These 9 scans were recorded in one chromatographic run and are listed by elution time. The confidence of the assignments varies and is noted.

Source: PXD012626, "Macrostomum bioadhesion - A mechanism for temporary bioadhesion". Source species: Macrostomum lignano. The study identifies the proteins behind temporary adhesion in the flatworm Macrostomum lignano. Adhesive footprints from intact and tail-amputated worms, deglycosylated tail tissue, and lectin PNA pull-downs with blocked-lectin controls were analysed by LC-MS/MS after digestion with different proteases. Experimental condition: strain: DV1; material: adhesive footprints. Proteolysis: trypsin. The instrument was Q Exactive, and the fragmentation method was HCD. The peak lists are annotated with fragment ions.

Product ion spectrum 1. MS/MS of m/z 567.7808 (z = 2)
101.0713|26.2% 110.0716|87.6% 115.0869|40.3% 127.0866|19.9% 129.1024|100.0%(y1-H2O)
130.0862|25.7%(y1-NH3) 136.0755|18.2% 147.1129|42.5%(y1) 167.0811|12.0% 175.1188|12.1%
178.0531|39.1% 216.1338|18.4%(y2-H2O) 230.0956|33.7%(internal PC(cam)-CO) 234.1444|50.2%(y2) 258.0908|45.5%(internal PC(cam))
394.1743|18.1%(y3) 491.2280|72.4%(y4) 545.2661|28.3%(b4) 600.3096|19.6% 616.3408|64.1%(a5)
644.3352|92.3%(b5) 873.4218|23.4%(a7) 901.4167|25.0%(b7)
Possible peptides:
#1 (cam)-RTETVPC(cam)SK (uncertain, 60%)
#2 RTE(cam)TVPC(cam)SK (outside chance, 5%)

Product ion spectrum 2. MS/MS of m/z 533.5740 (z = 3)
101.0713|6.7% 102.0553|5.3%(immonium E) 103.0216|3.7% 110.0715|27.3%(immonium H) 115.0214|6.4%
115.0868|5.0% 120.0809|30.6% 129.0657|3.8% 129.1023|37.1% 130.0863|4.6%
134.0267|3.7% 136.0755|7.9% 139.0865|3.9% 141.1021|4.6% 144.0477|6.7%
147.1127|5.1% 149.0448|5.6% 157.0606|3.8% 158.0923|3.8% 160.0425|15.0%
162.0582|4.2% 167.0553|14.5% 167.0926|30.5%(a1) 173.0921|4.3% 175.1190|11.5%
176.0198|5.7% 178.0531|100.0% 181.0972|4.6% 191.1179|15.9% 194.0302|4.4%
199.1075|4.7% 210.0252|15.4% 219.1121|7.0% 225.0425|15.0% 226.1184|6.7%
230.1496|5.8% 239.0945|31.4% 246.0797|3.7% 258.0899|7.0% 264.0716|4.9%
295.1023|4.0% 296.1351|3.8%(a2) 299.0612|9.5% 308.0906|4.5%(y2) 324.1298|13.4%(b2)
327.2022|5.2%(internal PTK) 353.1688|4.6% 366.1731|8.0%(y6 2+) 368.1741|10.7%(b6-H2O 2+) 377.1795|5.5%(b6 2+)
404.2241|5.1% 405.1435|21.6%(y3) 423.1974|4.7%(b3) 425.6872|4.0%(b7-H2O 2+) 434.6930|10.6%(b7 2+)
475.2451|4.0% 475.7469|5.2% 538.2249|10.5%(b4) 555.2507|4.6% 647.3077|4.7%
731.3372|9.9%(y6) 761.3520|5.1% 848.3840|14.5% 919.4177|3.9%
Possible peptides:
#1 (cam)-HEVDKSDPTKPC(cam)E (uncertain, 45%)
#2 H(cam)EVDKSDPTKPC(cam)E (outside chance, 25%)

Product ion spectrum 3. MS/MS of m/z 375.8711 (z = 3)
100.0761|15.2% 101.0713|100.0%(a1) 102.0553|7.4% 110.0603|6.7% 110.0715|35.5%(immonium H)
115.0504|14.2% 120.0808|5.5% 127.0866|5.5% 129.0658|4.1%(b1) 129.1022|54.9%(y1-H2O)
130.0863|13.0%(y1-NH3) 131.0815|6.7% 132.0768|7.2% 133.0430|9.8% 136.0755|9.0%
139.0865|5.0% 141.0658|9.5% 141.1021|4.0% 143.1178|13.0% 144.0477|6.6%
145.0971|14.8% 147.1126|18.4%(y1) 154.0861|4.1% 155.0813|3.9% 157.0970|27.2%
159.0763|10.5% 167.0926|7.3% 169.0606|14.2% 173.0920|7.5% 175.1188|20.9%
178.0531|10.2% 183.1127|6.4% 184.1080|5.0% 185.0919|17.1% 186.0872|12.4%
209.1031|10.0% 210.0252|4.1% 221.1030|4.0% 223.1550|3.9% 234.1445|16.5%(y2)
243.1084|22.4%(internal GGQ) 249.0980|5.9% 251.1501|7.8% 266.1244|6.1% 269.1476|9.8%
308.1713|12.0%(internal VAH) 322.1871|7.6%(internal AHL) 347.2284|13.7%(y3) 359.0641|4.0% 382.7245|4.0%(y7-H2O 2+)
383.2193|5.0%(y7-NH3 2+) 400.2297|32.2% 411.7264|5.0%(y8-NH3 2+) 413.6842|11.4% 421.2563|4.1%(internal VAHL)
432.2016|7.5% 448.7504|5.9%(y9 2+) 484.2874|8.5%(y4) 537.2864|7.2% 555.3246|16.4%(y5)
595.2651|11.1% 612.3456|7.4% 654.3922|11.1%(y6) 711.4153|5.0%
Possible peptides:
#1 (cam)-ATGGQVAHLSK (uncertain, 55%)

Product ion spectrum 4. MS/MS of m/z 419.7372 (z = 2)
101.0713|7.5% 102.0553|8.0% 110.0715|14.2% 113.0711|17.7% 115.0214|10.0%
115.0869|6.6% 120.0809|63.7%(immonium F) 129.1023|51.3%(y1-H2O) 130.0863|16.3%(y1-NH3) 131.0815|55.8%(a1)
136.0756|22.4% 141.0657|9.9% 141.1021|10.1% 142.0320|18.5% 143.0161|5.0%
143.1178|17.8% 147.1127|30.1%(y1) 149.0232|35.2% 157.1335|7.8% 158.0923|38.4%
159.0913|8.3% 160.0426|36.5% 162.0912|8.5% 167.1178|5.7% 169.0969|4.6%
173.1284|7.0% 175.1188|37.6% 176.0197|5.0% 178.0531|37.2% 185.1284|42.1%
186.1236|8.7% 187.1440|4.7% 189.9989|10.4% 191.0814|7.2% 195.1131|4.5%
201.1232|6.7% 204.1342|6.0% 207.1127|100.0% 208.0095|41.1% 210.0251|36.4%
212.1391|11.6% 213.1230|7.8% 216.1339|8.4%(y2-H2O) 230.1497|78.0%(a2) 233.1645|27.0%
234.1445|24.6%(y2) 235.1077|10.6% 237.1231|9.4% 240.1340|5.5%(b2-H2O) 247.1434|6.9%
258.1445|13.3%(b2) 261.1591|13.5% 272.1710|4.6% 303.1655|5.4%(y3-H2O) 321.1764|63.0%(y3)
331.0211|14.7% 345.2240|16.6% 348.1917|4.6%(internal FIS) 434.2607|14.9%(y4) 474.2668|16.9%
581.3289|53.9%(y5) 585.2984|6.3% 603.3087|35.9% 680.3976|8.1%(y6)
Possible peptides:
#1 (cam)-TVFISSK (probable, 85%)
Modified residues: carbamidomethylation on the N-terminus; Precursor error: +0.3 ppm; Explained intensity: 37%; Backbone bonds with an ion: 6 of 6

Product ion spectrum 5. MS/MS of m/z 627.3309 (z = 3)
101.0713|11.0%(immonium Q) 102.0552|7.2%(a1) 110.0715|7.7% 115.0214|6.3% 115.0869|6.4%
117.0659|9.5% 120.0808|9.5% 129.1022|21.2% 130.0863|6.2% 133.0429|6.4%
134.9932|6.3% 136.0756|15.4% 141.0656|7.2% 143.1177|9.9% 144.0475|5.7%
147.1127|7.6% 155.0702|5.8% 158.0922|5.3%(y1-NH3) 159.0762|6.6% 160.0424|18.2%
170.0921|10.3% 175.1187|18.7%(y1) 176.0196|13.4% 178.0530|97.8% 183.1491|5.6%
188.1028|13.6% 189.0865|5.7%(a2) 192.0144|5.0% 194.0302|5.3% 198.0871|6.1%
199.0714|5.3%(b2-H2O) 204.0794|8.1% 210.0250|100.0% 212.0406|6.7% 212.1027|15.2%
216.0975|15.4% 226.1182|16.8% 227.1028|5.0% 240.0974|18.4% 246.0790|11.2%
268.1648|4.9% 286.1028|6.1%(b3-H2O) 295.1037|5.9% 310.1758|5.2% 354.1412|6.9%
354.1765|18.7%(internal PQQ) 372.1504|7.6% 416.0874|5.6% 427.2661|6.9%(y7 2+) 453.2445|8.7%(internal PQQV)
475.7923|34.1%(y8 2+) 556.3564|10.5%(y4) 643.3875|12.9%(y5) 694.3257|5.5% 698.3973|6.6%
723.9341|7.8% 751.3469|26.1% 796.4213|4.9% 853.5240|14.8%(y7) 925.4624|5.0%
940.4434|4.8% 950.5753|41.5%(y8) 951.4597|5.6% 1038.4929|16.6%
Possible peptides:
#1 ESSSSPQQVPPISPVK(cam)R (uncertain, 40%)

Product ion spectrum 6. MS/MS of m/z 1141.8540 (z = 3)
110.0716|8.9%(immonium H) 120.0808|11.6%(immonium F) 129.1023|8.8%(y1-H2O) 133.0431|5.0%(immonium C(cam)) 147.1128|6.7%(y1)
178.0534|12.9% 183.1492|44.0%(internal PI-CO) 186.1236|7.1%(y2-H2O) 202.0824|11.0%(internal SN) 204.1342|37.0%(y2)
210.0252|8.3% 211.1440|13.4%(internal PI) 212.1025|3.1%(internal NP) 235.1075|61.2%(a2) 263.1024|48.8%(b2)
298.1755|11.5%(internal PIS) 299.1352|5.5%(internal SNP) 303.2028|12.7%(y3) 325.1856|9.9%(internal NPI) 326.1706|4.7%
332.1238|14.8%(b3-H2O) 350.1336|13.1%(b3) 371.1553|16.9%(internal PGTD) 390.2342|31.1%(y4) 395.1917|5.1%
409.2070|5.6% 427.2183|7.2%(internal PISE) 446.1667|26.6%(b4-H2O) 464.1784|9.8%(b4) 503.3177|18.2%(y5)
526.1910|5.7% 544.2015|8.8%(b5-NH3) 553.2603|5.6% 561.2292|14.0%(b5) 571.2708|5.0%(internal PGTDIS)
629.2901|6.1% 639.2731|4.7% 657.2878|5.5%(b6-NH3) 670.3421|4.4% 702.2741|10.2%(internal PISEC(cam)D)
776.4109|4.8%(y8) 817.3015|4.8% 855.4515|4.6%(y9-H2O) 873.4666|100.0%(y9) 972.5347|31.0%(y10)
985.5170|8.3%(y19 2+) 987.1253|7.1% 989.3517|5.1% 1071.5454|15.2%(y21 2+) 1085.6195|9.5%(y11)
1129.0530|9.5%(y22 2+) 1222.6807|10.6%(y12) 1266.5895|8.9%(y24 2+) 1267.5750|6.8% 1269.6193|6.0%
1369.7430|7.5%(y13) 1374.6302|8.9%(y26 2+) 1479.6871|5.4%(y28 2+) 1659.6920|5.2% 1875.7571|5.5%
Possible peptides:
#1 DFSNPISEC(cam)DN(deam)GDGSNTQIFHIVPGTDISVGK selected as M+2 (probable, 90%)
Modified residues: carbamidomethylation on C9 and deamidation on N11; Explained intensity: 87%; Backbone bonds with an ion: 20 of 31

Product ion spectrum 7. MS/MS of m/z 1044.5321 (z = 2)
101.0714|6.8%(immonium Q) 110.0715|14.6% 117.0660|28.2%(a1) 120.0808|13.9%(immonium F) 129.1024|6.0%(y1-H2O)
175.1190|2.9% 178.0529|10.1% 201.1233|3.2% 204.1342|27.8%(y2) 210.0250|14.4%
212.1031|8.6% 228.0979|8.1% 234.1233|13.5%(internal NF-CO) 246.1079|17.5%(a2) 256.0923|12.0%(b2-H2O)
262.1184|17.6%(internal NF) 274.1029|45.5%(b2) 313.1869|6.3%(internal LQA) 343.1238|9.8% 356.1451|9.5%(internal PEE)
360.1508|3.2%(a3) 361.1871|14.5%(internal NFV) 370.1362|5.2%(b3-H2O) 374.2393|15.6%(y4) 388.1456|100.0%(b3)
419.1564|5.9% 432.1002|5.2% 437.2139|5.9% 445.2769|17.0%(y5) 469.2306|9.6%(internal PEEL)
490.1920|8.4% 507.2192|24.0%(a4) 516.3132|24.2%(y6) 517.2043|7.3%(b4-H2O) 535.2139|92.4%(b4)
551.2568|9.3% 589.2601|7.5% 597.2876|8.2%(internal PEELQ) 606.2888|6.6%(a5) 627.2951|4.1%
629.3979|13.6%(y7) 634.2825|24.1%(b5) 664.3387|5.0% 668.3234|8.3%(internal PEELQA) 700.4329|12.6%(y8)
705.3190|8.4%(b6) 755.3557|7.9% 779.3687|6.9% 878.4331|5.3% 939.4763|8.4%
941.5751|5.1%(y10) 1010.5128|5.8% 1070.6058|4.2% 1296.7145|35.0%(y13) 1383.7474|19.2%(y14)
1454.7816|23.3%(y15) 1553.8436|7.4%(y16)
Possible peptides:
#1 (cam)-SENFVASPEELQALAAGIGK (favoured, 65%)
#2 SE(cam)NFVASPEELQALAAGIGK (outside chance, 5%)

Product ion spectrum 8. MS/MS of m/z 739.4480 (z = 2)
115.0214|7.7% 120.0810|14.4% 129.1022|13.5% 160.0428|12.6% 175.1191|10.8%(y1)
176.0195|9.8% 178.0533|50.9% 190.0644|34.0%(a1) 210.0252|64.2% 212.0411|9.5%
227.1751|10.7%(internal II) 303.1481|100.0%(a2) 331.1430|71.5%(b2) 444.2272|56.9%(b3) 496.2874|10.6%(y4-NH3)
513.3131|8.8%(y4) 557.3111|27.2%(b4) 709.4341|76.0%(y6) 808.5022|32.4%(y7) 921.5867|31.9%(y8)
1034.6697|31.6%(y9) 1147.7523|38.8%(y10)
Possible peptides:
#1 (cam)-C(cam)IILLVPVPQLR (favoured, 70%)

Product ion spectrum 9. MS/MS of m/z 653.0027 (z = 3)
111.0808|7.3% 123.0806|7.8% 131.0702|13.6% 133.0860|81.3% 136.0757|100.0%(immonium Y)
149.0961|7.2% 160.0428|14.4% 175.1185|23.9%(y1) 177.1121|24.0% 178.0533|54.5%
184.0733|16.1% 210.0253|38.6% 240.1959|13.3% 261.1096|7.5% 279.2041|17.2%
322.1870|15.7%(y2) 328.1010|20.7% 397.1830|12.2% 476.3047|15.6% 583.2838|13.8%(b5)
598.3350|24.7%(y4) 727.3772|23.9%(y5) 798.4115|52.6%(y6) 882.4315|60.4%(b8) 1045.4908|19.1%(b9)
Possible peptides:
#1 VRPDDAIDYLAEYLFR selected as M+1 (secure, 99%)
Modified residues: none; Explained intensity: 49%; Backbone bonds with an ion: 8 of 15